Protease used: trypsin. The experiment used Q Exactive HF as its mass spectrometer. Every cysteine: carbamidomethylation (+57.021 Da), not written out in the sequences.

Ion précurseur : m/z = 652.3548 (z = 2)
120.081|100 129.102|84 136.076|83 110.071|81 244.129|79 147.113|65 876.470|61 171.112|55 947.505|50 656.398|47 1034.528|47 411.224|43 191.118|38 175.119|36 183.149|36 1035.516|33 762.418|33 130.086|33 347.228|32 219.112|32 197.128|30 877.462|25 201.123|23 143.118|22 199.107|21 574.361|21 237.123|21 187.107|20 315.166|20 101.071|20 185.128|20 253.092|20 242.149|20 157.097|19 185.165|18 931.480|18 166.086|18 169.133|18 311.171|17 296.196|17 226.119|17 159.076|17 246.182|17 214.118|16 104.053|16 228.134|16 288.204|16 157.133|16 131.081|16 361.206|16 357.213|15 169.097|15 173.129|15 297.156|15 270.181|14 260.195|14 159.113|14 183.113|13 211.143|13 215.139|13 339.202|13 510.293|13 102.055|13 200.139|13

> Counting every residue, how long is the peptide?
It has 13 residues.

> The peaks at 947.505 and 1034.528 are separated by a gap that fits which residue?
Spacing 87.023 -> serine (S), residue mass 87.032.

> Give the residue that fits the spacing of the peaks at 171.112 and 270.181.
With a residue mass of 99.068, valine (V) matches the gap of 99.069.

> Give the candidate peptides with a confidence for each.
LGVSANGMNLSIK (near certain)

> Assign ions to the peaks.
  129.10 y1-H2O
  244.13 GVS internal
  147.11 y1
  171.11 b2
  947.51 y9
  1034.53 y10
  762.42 y7
  130.09 y1-NH3
  347.23 y3
  143.12 a2
  574.36 y5
  315.17 NLS internal
  226.12 GVS-H2O internal
  104.05 Imm-M
  357.21 b4
  297.16 NLS-H2O internal
  270.18 b3
  260.20 y2
  339.20 b4-H2O

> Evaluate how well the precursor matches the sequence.
That is an error of -1.2 ppm, since the calculated m/z is 652.3556.

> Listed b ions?
b2, b3 and b4.

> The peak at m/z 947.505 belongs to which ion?
The signal at m/z 947.505 corresponds to y9, namely the last 9 residues (ANGMNLSIK), charge 1+.